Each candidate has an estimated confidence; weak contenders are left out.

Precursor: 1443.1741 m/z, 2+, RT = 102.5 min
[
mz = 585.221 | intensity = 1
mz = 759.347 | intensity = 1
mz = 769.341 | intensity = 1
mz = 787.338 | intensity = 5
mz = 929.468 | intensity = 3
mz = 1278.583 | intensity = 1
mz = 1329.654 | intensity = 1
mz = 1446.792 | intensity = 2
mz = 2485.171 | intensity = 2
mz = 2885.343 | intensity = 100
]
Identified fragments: {"929.47": "y9", "1329.65": "y13", "2485.17": "y24", "787.34": "b8", "585.22": "b6-H2O", "769.34": "b8-H2O", "759.35": "a8", "2885.34": "prec"}
Call: AEAESDALPDDTVIESEALPSDIAAEAR
Certainty: tentative, 60%
Measured neutral mass: 2884.334 Da

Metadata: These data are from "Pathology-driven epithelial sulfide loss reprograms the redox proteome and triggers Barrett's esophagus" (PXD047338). Sampled organism(s): Homo sapiens. The digest was prepared with trypsin. Note that the instrument was timsTOF Pro 2.